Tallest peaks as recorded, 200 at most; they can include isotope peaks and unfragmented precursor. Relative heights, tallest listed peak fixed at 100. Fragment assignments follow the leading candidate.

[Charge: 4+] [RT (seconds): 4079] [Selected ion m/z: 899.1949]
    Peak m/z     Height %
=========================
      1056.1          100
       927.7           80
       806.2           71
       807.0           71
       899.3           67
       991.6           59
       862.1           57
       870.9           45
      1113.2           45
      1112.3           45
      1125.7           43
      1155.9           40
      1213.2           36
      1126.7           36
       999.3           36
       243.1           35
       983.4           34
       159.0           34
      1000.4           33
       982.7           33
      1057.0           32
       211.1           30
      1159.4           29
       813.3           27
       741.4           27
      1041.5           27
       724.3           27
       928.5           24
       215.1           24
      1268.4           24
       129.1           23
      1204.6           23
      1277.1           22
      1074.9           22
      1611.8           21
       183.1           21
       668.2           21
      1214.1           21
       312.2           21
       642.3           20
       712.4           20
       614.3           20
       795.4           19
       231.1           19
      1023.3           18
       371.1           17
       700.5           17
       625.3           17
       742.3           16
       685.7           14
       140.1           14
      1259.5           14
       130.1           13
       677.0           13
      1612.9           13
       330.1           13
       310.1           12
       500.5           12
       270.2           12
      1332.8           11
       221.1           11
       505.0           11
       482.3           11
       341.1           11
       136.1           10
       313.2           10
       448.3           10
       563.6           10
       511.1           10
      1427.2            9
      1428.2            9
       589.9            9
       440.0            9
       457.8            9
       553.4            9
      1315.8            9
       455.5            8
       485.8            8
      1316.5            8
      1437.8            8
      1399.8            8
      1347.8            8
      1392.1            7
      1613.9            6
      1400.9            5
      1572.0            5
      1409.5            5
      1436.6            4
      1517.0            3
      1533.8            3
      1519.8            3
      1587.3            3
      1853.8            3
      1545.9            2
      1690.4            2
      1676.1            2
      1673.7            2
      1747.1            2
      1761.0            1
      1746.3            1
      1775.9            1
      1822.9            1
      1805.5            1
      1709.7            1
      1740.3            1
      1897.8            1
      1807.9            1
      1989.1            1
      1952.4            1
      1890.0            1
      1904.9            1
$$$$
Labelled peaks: y5 614.3; y11 1399.8; y11^2 700.5; y13 1611.8; y16^2 991.6; y17^2 1056.1; y18^2 1112.3; y19^2 1155.9; y20^2 1213.2; y21^2 1277.1; y23^2 1392.1; y24^2 1427.2; y26^2 1533.8; b2 243.1; b7 642.3; b8 741.4; b11 1041.5; b17^2 870.9; b18^2 927.7; y1-H2O 129.1; b6-NH3 511.1; b7-NH3 625.3; b8-NH3 724.3; b9-NH3 795.4; b17-H2O^2 862.1; a2 215.1; Imm-Y 136.1; b8 13C 742.3; y11 13C 1400.9
First choice: IEGGNGNVATQQNSLEQLEPDYFKDMTPTIRK, 0.99
PTMs: none | Chemical formula: C154H245N43O54S | Mass error: +1.0 ppm | Cleavages seen: 16 of 31 | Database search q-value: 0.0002 | Protein: Receptor-binding cancer antigen expressed on SiSo cells (Ebag9, Q9D0V7) | Protein positions: 73-104 | Protein's organism: Mus musculus | Precursor neutral mass: 3592.750 Da | Order not shown by the fragments: I1-E2, G3-G6, T10-Q11, P20-D21, Y22-T27, P28-K32

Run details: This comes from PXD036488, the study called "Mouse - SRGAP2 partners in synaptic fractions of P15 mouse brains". Taxonomy: Mus musculus. Conditions of this sample: strain: Swiss; material: brain synaptic membrane fraction; time: postnatal day 15; extract: co-immunoprecipitation, on-bead tryptic digest. Proteins were digested with trypsin. Data were collected with HCD fragmentation on Orbitrap Fusion. Low-resolution MS/MS; allow 0.5 m/z on fragment masses.